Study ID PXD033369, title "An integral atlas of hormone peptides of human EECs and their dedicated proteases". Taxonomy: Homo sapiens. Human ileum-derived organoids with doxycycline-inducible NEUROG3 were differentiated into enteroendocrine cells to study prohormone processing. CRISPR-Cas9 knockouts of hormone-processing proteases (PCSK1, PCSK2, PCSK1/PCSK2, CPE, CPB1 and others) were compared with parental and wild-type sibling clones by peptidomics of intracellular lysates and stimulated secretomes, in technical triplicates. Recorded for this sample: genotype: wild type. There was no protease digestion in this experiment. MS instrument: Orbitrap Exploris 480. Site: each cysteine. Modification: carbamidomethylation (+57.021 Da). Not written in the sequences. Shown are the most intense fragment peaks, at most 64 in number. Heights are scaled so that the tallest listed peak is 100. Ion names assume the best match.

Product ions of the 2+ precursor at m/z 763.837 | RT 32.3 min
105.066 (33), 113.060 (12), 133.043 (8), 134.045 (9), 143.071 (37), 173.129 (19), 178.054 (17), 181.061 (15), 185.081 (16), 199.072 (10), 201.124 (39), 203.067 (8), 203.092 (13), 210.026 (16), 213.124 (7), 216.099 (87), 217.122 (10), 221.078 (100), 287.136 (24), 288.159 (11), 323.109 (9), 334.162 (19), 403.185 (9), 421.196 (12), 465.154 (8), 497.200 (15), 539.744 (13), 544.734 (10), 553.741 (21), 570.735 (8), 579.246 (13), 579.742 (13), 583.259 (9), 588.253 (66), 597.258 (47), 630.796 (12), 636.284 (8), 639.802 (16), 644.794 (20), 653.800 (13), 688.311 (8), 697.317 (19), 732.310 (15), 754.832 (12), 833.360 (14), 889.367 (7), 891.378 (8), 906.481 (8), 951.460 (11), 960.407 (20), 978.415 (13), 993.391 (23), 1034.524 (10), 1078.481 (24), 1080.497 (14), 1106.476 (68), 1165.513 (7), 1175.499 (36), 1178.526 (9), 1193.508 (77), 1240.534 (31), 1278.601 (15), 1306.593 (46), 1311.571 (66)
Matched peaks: imm. C(cam) 133.043, y1 134.045, internal-LS-CO 173.129, b2-NH3 199.072, internal-LS 201.124, y2-H2O 203.067, b2 216.099, y2 221.078, b3 287.136, internal-SLS 288.159, y3 334.162, y4-H2O 403.185, y4 421.196, b8²⁺ 497.200, b9-H2O²⁺ 544.734, b9²⁺ 553.741, b10-H2O²⁺ 588.253, b10²⁺ 597.258, b11-H2O²⁺ 644.794, b11²⁺ 653.800, b12-H2O²⁺ 688.311, b12²⁺ 697.317, b6 732.310, p-H2O²⁺ 754.832, b7 833.360, y8 951.460, b8 993.391, a9 1078.481, y9 1080.497, b9 1106.476, a10 1165.513, b10-H2O 1175.499, b10 1193.508, y10 1240.534, a11 1278.601, b11 1306.593, y11 1311.571
Possible peptides: {"SQACERTCLSLSD": "very strong, 99%"}
Chemical formula: C58H99N19O25S2
Calculated mass: 1525.6501 Da
Share of listed intensity explained: 74%
Backbone bonds with an ion: 11 of 12
Protein match: Mucin-6 (MUC6, Q6W4X9)
Residues: 674-686
Precursor neutral mass: 1525.659 Da
Order not fixed by the main ion series: S1-Q2